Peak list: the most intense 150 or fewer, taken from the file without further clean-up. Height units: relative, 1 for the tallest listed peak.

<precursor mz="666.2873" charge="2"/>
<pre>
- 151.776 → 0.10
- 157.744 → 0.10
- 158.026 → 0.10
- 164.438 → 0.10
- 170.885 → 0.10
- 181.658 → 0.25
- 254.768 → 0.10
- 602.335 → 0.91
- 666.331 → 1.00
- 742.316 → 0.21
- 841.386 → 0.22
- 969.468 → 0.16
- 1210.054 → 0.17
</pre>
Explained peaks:
742.316 → y6
841.386 → y7
Leading candidate: M[Oxidation]SQQVDADEHR
Posterior probability: 0.60

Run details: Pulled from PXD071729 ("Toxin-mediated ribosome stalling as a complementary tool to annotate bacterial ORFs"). This one is from Mycobacterium tuberculosis H37Rv. Cleaved with trypsin. The instrument used was Orbitrap Eclipse.